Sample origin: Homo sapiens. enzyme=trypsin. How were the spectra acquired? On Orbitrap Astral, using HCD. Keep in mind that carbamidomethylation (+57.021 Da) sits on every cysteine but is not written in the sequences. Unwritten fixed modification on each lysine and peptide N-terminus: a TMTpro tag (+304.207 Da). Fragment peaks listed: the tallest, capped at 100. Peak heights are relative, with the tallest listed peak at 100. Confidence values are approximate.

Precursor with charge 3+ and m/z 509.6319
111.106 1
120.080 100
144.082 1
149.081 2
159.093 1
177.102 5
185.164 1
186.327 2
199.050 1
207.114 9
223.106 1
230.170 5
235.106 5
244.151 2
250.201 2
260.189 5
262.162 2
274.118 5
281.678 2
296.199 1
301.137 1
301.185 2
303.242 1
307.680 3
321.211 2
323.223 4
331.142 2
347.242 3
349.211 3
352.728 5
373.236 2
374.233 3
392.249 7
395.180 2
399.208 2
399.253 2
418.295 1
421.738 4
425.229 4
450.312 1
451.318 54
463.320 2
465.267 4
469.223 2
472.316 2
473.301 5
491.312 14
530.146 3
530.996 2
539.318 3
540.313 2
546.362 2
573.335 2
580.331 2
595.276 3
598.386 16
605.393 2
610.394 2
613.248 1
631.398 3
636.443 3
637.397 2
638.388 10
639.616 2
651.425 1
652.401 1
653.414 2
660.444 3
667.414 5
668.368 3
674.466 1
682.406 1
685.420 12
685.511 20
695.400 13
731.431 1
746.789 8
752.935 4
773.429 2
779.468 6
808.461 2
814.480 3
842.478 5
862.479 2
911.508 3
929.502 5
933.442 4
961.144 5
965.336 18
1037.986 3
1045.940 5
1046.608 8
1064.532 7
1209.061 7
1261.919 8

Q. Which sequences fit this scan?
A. SVFGFSFK - very strong, 99%

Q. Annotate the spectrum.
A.
y1: 451.318
y2: 598.386
y3: 685.420
b1: 392.249
b2: 491.312
b3: 638.388
b4: 695.400
b5: 842.478
b6: 929.502
y3-H2O: 667.414
y4-H2O: 814.480
b2-H2O: 473.301
b6-H2O: 911.508
a2: 463.320
a3: 610.394
int(FS-CO): 207.114
int(FS): 235.106
imm F: 120.080

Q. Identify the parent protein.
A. Threonine--tRNA ligase 1, cytoplasmic (TARS1, P26639), residues 488 to 495.

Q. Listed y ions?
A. y1, y2 and y3.